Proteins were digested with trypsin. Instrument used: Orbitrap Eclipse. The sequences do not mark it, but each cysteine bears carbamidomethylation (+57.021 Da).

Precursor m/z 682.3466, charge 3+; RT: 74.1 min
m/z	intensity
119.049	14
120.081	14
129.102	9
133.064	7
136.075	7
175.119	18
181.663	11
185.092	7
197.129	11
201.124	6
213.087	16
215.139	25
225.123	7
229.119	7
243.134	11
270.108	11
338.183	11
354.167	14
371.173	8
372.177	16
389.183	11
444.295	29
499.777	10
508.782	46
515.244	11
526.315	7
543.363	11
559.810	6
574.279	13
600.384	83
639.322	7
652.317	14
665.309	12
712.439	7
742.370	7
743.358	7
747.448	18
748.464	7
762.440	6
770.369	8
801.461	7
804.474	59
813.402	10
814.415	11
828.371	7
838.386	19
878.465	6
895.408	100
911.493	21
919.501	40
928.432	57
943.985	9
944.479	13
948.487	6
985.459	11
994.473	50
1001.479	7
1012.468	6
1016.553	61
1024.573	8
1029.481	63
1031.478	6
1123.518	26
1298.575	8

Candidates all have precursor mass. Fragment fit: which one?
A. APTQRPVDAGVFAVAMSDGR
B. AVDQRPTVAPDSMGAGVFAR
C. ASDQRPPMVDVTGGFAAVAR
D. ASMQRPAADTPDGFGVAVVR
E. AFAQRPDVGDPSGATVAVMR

D, that is, ASMQRPAADTPDGFGVAVVR. For the b and y ions, the match counts are 1 for A, 2 for B, 2 for C, 18 for D and 2 for E.

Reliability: 99%
Fragment ions: 120.081: imm F | 175.119: y1+ | 185.092: PD-CO internal | 213.087: PD internal | 270.108: PDG internal | 444.295: y4+ | 499.777: y10-H2O++ | 508.782: y10++ | 515.244: b10++ | 543.363: y5+ | 574.279: b5+ | 600.384: y6+ | 742.370: b7+ | 747.448: y7+ | 804.474: y8+ | 813.402: b8+ | 828.371: b17-NH3++ | 878.465: y17++ | 919.501: y9+ | 928.432: b9+ | 943.985: y18++ | 944.479: y18++ iso1 | 1001.479: a10+ | 1016.553: y10+ | 1029.481: b10+ | 1298.575: b13+
Another precursor seems to contribute: ELEVGGEYQWR (2+), giving 243.134: b2+ | 372.177: b3+ | 652.317: y4+ | 838.386: y6+ | 895.408: y7+ | 994.473: y8+ | 1123.518: y9+